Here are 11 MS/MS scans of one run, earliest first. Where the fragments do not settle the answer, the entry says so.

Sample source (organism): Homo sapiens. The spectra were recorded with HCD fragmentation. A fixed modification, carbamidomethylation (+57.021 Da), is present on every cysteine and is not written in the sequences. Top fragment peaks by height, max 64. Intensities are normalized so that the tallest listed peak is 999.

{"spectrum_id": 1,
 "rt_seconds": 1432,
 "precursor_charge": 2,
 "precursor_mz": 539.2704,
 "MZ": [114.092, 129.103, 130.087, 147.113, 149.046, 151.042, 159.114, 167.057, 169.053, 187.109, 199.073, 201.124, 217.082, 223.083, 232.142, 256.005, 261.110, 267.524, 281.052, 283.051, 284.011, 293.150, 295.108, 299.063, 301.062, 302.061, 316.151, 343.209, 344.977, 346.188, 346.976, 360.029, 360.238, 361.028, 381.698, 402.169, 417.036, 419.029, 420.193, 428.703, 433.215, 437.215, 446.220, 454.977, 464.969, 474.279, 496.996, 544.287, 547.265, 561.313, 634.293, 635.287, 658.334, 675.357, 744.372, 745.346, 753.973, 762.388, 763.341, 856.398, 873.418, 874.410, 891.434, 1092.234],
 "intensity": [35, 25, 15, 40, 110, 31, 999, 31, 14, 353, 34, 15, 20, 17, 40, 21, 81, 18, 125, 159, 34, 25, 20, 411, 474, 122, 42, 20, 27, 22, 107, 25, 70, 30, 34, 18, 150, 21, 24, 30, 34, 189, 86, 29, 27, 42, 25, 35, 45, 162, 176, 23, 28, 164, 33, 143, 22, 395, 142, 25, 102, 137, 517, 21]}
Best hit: SVESNSNGRK, 99%
Molecular formula: C41H72N16O18
Error: +4.8 ppm
Stretches of unproven order: S1-V2, G8-R9
Peak assignments:
| m/z | ion |
|---|---|
| 129.103 | y1-H2O |
| 130.087 | y1-NH3 |
| 147.113 | y1 |
| 159.114 | a2 |
| 187.109 | b2 |
| 199.073 | internal ES-H2O |
| 217.082 | internal ES |
| 316.151 | b3 |
| 343.209 | y3-NH3 |
| 360.238 | y3 |
| 381.698 | y7²⁺ |
| 437.215 | y8-H2O²⁺ |
| 446.220 | y8²⁺ |
| 474.279 | y4 |
| 544.287 | y5-NH3 |
| 561.313 | y5 |
| 658.334 | y6-NH3 |
| 675.357 | y6 |
| 744.372 | y7-H2O |
| 762.388 | y7 |
| 873.418 | y8-H2O |
| 874.410 | y8-NH3 |
| 891.434 | y8 |

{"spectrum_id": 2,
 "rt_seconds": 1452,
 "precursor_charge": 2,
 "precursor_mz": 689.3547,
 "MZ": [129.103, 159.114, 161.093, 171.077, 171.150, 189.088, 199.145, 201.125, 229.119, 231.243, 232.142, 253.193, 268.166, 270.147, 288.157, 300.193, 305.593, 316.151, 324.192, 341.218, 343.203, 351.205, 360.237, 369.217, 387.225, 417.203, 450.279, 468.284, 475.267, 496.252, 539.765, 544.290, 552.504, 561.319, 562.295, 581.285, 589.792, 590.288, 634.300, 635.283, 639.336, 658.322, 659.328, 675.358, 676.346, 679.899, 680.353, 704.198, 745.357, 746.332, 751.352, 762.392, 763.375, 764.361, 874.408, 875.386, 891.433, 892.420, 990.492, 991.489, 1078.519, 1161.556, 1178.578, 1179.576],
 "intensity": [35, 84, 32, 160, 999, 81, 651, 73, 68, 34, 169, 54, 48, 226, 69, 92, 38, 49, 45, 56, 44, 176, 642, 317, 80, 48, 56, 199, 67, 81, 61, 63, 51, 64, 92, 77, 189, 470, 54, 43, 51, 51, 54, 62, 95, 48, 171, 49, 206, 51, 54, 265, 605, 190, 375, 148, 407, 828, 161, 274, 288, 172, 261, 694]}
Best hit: VVTSVESNSN[Deamidated]GRK, 99%
Molecular formula: C55H96N18O23
Error: +3.8 ppm
Stretches of unproven order: G11-K13
Peak assignments:
| m/z | ion |
|---|---|
| 129.103 | y1-H2O |
| 161.093 | internal TS-CO |
| 171.077 | internal TS-H2O |
| 171.150 | a2 |
| 189.088 | internal TS |
| 199.145 | b2 |
| 201.125 | internal VT |
| 229.119 | internal VE |
| 270.147 | internal VTS-H2O |
| 288.157 | internal VTS |
| 300.193 | b3 |
| 316.151 | internal SVE |
| 360.237 | y3 |
| 369.217 | b4-H2O |
| 387.225 | b4 |
| 417.203 | internal TSVE |
| 468.284 | b5-H2O |
| 475.267 | y4 |
| 496.252 | y9²⁺ |
| 539.765 | y10²⁺ |
| 544.290 | y5-H2O |
| 562.295 | y5 |
| 581.285 | y11-H2O²⁺ |
| 590.288 | y11²⁺ |
| 676.346 | y6 |
| 680.353 | precursor-H2O²⁺ |
| 745.357 | y7-H2O |
| 763.375 | y7 |
| 874.408 | y8-H2O |
| 875.386 | y8-NH3 |
| 892.420 | y8 |
| 991.489 | y9 |
| 1078.519 | y10 |
| 1161.556 | y11-H2O |
| 1179.576 | y11 |

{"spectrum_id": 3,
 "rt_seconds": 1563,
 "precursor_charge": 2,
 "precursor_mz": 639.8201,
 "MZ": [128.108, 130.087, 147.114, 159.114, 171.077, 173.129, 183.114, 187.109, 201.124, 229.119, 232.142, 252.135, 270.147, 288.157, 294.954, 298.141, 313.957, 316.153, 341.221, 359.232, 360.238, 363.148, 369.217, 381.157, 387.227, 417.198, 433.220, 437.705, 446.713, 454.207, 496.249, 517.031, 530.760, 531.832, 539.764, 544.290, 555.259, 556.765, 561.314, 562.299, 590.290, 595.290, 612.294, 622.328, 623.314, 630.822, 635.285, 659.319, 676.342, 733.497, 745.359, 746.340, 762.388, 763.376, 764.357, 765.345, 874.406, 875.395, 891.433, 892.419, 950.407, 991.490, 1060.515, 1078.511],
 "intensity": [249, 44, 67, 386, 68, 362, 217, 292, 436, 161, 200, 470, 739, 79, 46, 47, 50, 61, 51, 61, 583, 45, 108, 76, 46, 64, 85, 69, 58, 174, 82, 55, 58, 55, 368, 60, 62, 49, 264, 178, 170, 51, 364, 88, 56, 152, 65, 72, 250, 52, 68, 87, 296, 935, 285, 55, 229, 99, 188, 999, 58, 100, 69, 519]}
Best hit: VTSVESNSN[Deamidated]GRK, 98%
Molecular formula: C50H87N17O22
Error: +3.5 ppm
Stretches of unproven order: S8-N9, G10-R11
Peak assignments:
| m/z | ion |
|---|---|
| 130.087 | y1-NH3 |
| 147.114 | y1 |
| 159.114 | internal SV-CO |
| 173.129 | a2 |
| 183.114 | b2-H2O |
| 187.109 | internal SV |
| 201.124 | b2 |
| 229.119 | internal VE |
| 270.147 | b3-H2O |
| 288.157 | b3 |
| 298.141 | internal SVE-H2O |
| 316.153 | internal SVE |
| 359.232 | a4 |
| 360.238 | y3 |
| 369.217 | b4-H2O |
| 387.227 | b4 |
| 417.198 | internal TSVE |
| 437.705 | y8-H2O²⁺ |
| 446.713 | y8²⁺ |
| 496.249 | y9²⁺ |
| 530.760 | y10-H2O²⁺ |
| 539.764 | y10²⁺ |
| 544.290 | y5-H2O |
| 562.299 | y5 |
| 590.290 | y11²⁺ |
| 630.822 | precursor-H2O²⁺ |
| 659.319 | y6-NH3 |
| 676.342 | y6 |
| 745.359 | y7-H2O |
| 763.376 | y7 |
| 874.406 | y8-H2O |
| 875.395 | y8-NH3 |
| 892.419 | y8 |
| 991.490 | y9 |
| 1060.515 | y10-H2O |
| 1078.511 | y10 |

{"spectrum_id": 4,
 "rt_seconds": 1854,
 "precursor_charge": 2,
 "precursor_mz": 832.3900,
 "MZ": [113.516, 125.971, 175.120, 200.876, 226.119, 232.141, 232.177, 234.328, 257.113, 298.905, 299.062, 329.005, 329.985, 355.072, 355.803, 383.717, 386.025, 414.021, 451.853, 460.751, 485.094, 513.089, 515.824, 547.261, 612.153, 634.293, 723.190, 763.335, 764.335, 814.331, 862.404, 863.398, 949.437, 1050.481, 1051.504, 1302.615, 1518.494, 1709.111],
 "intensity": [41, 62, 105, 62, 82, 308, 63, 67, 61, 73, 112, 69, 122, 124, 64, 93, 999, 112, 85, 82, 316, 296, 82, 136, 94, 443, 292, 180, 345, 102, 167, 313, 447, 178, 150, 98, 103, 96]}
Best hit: [Acetyl]-RGCVVTSVESNSNGR, 90%
Molecular formula: C64H110N24O26S
Error: -5.4 ppm
Stretches of unproven order: R1-V5, N11-N13
Peak assignments:
| m/z | ion |
|---|---|
| 175.120 | y1 |
| 232.141 | y2 |
| 547.261 | y5 |
| 634.293 | y6 |
| 763.335 | y7 |
| 862.404 | y8 |
| 949.437 | y9 |
| 1050.481 | y10 |

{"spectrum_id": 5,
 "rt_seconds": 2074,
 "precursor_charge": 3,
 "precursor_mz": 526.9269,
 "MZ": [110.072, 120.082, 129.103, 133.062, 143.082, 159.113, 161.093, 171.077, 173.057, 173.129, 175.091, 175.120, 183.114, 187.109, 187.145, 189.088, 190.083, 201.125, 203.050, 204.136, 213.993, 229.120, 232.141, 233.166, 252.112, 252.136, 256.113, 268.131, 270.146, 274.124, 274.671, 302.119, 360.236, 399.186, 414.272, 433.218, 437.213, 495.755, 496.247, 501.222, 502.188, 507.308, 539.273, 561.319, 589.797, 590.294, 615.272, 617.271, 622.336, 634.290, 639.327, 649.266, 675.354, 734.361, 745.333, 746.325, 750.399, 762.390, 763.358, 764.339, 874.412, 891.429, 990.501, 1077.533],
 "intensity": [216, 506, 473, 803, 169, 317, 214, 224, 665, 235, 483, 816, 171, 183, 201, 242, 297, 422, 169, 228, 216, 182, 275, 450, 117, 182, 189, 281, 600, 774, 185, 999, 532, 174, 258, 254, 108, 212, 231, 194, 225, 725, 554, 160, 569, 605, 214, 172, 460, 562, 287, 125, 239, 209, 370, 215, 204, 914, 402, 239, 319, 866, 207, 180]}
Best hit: [Acetyl]-CVVTSVESNSNGRK, 99%
Molecular formula: C62H107N21O25S
Error: +7.7 ppm
Stretches of unproven order: S10-N11, G12-K14
Peak assignments:
| m/z | ion |
|---|---|
| 129.103 | y1-H2O |
| 203.050 | b1 |
| 274.124 | a2 |
| 302.119 | b2 |
| 360.236 | y3 |
| 437.213 | y8-H2O²⁺ |
| 495.755 | y9²⁺ |
| 539.273 | y10²⁺ |
| 561.319 | y5 |
| 589.797 | y11²⁺ |
| 590.294 | y11²⁺ M+1 |
| 639.327 | y12²⁺ |
| 675.354 | y6 |
| 762.390 | y7 |
| 874.412 | y8-NH3 |
| 891.429 | y8 |
| 990.501 | y9 |
| 1077.533 | y10 |

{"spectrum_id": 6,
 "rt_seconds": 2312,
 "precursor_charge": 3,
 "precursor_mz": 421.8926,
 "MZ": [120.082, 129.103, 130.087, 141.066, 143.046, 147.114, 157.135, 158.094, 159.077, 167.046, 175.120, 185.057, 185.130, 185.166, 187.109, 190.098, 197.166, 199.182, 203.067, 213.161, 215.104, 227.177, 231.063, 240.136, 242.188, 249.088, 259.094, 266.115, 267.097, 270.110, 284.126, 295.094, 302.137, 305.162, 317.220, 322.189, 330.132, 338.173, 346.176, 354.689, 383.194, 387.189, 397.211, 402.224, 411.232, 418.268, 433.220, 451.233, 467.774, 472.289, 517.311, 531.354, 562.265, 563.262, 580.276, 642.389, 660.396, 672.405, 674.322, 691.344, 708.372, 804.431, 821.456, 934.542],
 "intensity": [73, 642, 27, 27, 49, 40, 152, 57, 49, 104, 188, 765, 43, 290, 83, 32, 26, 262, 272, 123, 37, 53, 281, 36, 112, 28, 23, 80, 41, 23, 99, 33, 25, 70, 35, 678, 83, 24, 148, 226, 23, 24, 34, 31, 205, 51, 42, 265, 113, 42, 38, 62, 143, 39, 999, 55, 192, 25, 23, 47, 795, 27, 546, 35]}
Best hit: DDVILKEEFR, 99%
Molecular formula: C56H90N14O19
Error: +4.2 ppm
Stretches of unproven order: none
Peak assignments:
| m/z | ion |
|---|---|
| 120.082 | immonium F |
| 158.094 | y1-NH3 |
| 175.120 | y1 |
| 185.166 | internal VI-CO |
| 187.109 | internal DV-CO |
| 199.182 | internal IL-CO |
| 203.067 | a2 |
| 213.161 | internal VI |
| 215.104 | internal DV |
| 227.177 | internal IL |
| 231.063 | b2 |
| 242.188 | internal LK |
| 259.094 | internal EE |
| 302.137 | a3 |
| 305.162 | y2-NH3 |
| 322.189 | y2 |
| 330.132 | b3 |
| 346.176 | y5-NH3²⁺ |
| 354.689 | y5²⁺ |
| 387.189 | internal KEE |
| 402.224 | y6-H2O²⁺ |
| 411.232 | y6²⁺ |
| 433.220 | y3-H2O |
| 451.233 | y3 |
| 467.774 | y7²⁺ |
| 517.311 | y8²⁺ |
| 562.265 | y4-H2O |
| 580.276 | y4 |
| 691.344 | y5-NH3 |
| 708.372 | y5 |
| 804.431 | y6-NH3 |
| 821.456 | y6 |
| 934.542 | y7 |

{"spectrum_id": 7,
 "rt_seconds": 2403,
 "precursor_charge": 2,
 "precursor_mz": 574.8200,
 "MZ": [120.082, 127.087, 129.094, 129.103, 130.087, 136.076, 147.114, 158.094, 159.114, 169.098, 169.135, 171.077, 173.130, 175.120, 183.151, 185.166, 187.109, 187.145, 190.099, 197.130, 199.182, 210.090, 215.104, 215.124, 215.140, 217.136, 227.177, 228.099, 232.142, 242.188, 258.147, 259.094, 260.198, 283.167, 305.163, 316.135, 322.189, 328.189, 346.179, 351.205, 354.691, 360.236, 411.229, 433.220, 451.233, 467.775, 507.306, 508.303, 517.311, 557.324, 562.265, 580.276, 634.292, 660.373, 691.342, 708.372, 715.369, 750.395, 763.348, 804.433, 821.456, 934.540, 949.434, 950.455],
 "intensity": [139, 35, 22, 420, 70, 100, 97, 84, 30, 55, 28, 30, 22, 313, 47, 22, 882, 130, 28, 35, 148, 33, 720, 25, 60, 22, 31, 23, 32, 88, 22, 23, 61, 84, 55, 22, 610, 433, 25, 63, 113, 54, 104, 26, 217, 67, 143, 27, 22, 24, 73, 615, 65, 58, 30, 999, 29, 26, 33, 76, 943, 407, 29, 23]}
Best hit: DVILKEEFR, 99%
Molecular formula: C52H85N13O16
Error: +1.5 ppm
Stretches of unproven order: none
Peak assignments:
| m/z | ion |
|---|---|
| 120.082 | immonium F |
| 158.094 | y1-NH3 |
| 175.120 | y1 |
| 187.109 | a2 |
| 199.182 | internal IL-CO |
| 215.104 | b2 |
| 227.177 | internal IL |
| 242.188 | internal LK |
| 258.147 | internal KE |
| 259.094 | internal EE |
| 305.163 | y2-NH3 |
| 322.189 | y2 |
| 328.189 | b3 |
| 346.179 | y5-NH3²⁺ |
| 354.691 | y5²⁺ |
| 411.229 | y6²⁺ |
| 433.220 | y3-H2O |
| 451.233 | y3 |
| 467.775 | y7²⁺ |
| 508.303 | y8-H2O²⁺ |
| 517.311 | y8²⁺ |
| 562.265 | y4-H2O |
| 580.276 | y4 |
| 691.342 | y5-NH3 |
| 708.372 | y5 |
| 804.433 | y6-NH3 |
| 821.456 | y6 |
| 934.540 | y7 |

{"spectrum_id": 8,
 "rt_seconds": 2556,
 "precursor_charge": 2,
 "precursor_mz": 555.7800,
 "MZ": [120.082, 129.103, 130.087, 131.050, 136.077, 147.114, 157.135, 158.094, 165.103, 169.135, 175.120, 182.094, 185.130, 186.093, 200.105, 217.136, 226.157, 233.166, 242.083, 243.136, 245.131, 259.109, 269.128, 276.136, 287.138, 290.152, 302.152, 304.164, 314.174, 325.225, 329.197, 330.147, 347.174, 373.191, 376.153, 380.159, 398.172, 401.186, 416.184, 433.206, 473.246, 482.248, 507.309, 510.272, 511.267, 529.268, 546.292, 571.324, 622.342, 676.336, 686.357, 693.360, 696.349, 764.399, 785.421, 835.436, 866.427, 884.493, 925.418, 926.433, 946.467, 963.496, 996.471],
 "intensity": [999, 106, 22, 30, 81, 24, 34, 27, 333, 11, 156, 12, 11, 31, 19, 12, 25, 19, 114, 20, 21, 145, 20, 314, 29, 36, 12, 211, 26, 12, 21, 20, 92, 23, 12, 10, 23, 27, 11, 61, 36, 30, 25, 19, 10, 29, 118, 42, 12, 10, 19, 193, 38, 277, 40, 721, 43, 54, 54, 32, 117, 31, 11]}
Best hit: FQAAFLEER, 90%
Molecular formula: C51H75N13O15
Error: -4.6 ppm
Stretches of unproven order: none
Peak assignments:
| m/z | ion |
|---|---|
| 120.082 | immonium F |
| 158.094 | y1-NH3 |
| 175.120 | y1 |
| 200.105 | internal QA |
| 243.136 | internal LE |
| 259.109 | b2-NH3 |
| 276.136 | b2 |
| 287.138 | y2-NH3 |
| 290.152 | internal AAF |
| 304.164 | y2 |
| 330.147 | b3-NH3 |
| 347.174 | b3 |
| 401.186 | b4-NH3 |
| 416.184 | y3-NH3 |
| 433.206 | y3 |
| 473.246 | y8-H2O²⁺ |
| 482.248 | y8²⁺ |
| 529.268 | y4-NH3 |
| 546.292 | y4 |
| 676.336 | y5-NH3 |
| 693.360 | y5 |
| 764.399 | y6 |
| 835.436 | y7 |
| 946.467 | y8-NH3 |
| 963.496 | y8 |

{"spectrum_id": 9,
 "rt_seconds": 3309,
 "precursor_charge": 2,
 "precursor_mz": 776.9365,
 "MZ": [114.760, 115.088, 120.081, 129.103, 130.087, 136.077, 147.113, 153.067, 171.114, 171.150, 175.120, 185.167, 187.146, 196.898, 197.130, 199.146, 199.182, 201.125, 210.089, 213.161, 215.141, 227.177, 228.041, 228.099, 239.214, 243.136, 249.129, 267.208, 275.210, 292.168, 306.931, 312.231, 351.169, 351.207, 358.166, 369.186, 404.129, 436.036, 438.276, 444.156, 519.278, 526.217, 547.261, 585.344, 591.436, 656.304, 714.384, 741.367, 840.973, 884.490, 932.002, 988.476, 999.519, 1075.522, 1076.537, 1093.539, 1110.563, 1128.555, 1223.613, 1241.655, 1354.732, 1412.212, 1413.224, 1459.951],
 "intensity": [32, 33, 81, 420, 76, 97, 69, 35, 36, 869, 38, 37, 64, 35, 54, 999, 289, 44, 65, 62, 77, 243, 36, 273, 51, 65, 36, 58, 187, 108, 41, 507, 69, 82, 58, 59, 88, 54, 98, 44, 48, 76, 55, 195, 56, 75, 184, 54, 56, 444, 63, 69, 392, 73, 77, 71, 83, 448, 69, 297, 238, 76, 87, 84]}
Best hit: VVLLEDGIEFYKK, 99%
Molecular formula: C74H117N15O21
Error: +2.3 ppm
Stretches of unproven order: G7-I8
Peak assignments:
| m/z | ion |
|---|---|
| 120.081 | immonium F |
| 129.103 | y1-H2O |
| 130.087 | y1-NH3 |
| 136.077 | immonium Y |
| 147.113 | y1 |
| 171.114 | internal GI |
| 171.150 | a2 |
| 185.167 | internal VL-CO |
| 199.146 | b2 |
| 199.182 | internal LL-CO |
| 213.161 | internal VL |
| 215.141 | internal LE-CO |
| 227.177 | internal LL |
| 243.136 | internal LE |
| 275.210 | y2 |
| 292.168 | internal YK |
| 312.231 | b3 |
| 358.166 | internal LED |
| 438.276 | y3 |
| 585.344 | y4 |
| 714.384 | y5 |
| 884.490 | y7 |
| 999.519 | y8 |
| 1110.563 | y9-H2O |
| 1128.555 | y9 |
| 1241.655 | y10 |
| 1354.732 | y11 |

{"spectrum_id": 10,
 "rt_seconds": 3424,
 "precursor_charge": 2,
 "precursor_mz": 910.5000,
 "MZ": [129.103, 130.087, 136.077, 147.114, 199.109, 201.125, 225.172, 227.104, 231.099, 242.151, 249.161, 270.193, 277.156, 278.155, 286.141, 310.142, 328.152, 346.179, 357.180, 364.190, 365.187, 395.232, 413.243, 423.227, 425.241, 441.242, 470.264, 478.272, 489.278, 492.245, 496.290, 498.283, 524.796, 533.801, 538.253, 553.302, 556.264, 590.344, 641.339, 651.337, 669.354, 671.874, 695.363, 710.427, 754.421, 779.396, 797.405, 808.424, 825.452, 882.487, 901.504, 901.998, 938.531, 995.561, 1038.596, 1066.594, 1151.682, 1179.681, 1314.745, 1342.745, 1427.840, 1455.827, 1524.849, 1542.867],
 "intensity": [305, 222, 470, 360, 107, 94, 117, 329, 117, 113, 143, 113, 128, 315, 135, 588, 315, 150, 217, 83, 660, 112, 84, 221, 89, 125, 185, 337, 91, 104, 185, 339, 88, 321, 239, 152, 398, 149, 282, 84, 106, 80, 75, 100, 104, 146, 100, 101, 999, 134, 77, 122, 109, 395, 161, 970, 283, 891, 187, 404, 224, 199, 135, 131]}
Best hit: RLPETIDLGALYLSMK, 90%
Molecular formula: C82H138N20O24S
Error: -3.2 ppm
Stretches of unproven order: R1-L2, P3-E4, T5-I6
Peak assignments:
| m/z | ion |
|---|---|
| 129.103 | y1-H2O |
| 130.087 | y1-NH3 |
| 136.077 | immonium Y |
| 147.114 | y1 |
| 199.109 | internal PE-CO |
| 201.125 | internal LS |
| 227.104 | internal PE |
| 231.099 | internal ET |
| 242.151 | internal LGA |
| 249.161 | internal LY-CO |
| 270.193 | b2 |
| 277.156 | internal LY |
| 278.155 | y2 |
| 286.141 | internal DLG |
| 310.142 | internal PET-H2O |
| 328.152 | internal PET |
| 346.179 | internal YLS-H2O |
| 357.180 | internal DLGA |
| 364.190 | internal YLS |
| 365.187 | y3 |
| 478.272 | y4 |
| 489.278 | b9-H2O²⁺ |
| 496.290 | b4 |
| 498.283 | b9²⁺ |
| 524.796 | b10-H2O²⁺ |
| 533.801 | b10²⁺ |
| 556.264 | internal PETID |
| 590.344 | b11²⁺ |
| 641.339 | y5 |
| 669.354 | internal PETIDL |
| 671.874 | b12²⁺ |
| 710.427 | b6 |
| 754.421 | y6 |
| 808.424 | b7-NH3 |
| 825.452 | b7 |
| 882.487 | y8 |
| 901.504 | precursor-H2O²⁺ |
| 901.998 | precursor-NH3²⁺ |
| 938.531 | b8 |
| 995.561 | b9 |
| 1038.596 | a10 |
| 1066.594 | b10 |
| 1151.682 | a11 |
| 1179.681 | b11 |
| 1314.745 | a12 |
| 1342.745 | b12 |
| 1427.840 | a13 |
| 1455.827 | b13 |
| 1524.849 | b14-H2O |
| 1542.867 | b14 |

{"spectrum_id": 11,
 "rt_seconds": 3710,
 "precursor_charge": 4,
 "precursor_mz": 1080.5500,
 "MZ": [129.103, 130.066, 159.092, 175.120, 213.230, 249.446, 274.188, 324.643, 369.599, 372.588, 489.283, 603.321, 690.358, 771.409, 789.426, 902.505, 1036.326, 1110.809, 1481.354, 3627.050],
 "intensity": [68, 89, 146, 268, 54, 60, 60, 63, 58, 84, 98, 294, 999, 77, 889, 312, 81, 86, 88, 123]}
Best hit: EKGIKELNLEKDKKIFNHCFTGNCVIDWLVSNQSVR, 60%
Peak assignments:
| m/z | ion |
|---|---|
| 159.092 | immonium W |
| 175.120 | y1 |
| 274.188 | y2 |
| 489.283 | y4 |
| 603.321 | y5 |
| 690.358 | y6 |
| 771.409 | y7-H2O |
| 789.426 | y7 |
| 902.505 | y8 |